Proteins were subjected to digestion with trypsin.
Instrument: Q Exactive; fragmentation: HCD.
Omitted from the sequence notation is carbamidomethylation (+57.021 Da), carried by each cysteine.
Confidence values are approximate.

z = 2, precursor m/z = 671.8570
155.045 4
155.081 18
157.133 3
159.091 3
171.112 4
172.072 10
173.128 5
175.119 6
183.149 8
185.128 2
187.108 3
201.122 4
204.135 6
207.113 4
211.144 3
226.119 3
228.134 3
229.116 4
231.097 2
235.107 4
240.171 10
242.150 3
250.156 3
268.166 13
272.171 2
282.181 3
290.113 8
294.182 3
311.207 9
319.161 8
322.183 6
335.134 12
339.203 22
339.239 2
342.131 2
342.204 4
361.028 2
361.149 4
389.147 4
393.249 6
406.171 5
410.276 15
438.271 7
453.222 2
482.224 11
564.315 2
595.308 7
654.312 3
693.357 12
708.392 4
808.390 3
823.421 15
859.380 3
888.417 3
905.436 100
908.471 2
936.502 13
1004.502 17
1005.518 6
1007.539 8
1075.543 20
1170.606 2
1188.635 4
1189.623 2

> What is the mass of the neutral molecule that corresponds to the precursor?
1341.699 Da, which is the difference m/z − 1.00728 multiplied by 2.

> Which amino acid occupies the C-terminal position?
Arginine, i.e. R.

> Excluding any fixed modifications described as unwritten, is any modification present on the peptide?
None.

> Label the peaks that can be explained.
[(155.08, "b2"), (157.13, "int IA-28"), (171.11, "int AV"), (175.12, "y1"), (183.15, "int PI-28"), (185.13, "int IA"), (211.14, "int PI"), (240.17, "a3"), (250.16, "b3-18"), (268.17, "b3"), (282.18, "int PIA"), (311.21, "a4"), (339.20, "b4"), (342.13, "int PDE"), (410.28, "a5"), (438.27, "b5"), (453.22, "y7^2+"), (564.32, "y4"), (693.36, "y5"), (808.39, "y6"), (888.42, "y7-17"), (905.44, "y7"), (1004.50, "y8"), (1075.54, "y9"), (1170.61, "y10-18"), (1188.64, "y10")]

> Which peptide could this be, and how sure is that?
1. GPIAVPDEIEFR: confident

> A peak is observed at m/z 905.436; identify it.
m/z 905.436 is assigned as y7, that is, the last 7 residues (PDEIEFR), charge 1+.

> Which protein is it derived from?
Acetyl-coenzyme A synthetase c-terminal (acs', O67871), residues 92 to 103.